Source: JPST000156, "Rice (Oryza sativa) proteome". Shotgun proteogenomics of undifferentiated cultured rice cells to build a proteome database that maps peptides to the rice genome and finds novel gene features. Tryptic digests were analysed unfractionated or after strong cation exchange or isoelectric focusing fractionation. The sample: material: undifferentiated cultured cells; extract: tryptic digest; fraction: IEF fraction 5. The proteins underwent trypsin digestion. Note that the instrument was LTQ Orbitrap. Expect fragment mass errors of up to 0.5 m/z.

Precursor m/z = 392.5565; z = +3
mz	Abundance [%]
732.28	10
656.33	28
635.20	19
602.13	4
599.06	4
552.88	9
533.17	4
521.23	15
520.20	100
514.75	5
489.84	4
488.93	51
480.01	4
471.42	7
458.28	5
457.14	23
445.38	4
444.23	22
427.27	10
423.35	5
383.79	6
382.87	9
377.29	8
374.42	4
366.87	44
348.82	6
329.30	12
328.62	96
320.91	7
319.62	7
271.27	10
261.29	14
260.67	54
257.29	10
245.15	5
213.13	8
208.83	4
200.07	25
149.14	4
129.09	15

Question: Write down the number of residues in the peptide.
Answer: 10 residues in total.

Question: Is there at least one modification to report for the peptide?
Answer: No.

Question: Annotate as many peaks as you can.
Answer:
129.09 → y(1)-H2O
149.14 → b(3) 2+
200.07 → b(2)
260.67 → y(4) 2+
271.27 → b(5) 2+
319.62 → b(6)-H2O 2+
328.62 → b(6) 2+
366.87 → y(6) 2+
377.29 → b(7) 2+
423.35 → y(3)
427.27 → b(4)-NH3
444.23 → b(4)
445.38 → b(4) isotope
488.93 → y(8) 2+
520.20 → y(4)
521.23 → y(4) isotope
552.88 → y(9) 2+
635.20 → y(5)
656.33 → b(6)
732.28 → y(6)

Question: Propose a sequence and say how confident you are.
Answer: AKPFPDPYLK - 99%

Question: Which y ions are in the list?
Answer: y3, y4, y5, y6, y8 and y9.

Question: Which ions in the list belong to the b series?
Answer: b2, b3, b4, b5, b6 and b7.

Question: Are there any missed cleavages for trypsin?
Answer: No site was missed.